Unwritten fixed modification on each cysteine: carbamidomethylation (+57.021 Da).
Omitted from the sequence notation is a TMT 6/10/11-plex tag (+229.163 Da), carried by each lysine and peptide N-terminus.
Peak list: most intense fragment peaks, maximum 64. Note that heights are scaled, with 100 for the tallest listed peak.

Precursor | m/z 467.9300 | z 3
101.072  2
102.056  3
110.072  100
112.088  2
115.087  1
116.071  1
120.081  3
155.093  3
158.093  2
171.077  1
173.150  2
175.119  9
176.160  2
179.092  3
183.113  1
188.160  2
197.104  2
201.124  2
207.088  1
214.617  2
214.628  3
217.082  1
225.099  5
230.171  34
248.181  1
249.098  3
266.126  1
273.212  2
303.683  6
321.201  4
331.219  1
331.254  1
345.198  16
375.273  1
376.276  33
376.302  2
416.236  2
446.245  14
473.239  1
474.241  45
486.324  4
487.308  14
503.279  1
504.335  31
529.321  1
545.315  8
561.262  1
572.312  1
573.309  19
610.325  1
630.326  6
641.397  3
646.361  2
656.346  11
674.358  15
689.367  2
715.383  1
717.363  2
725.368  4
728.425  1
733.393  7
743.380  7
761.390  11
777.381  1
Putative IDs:
- DEVTSHQK | 0.99
Formula: C54[13C]8H102N14[15N]2O20
Calculated monoisotopic mass: 1400.7665 Da
Bond coverage: 7 of 7
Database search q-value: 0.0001
Organism: Mus musculus
Observed mass: 1400.768 Da
Annotated peaks: y1 (376.276) | y2 (504.335) | y3 (641.397) | y3++ (321.201) | y4 (728.425) | b1 (345.198) | b2 (474.241) | b3 (573.309) | b4 (674.358) | b5 (761.390) | y2-H2O (486.324) | y2-NH3 (487.308) | b4-H2O (656.346) | b5-H2O (743.380) | a2 (446.245) | a3 (545.315) | a4 (646.361) | a5 (733.393) | internal VT-H2O (183.113) | internal SH-CO (197.104) | internal VT (201.124) | internal SH-H2O (207.088) | internal SH (225.099) | internal HQ (266.126) | immonium Q (101.072) | immonium E (102.056) | immonium H (110.072) | intact tag (230.171)

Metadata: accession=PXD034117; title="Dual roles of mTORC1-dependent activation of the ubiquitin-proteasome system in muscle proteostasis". Taxonomy: Mus musculus. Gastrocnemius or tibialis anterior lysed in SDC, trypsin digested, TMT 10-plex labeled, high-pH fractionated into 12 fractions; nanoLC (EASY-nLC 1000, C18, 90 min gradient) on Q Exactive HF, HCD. Sample details: material: skeletal muscle. Protease used: trypsin. The instrument was Q Exactive HF.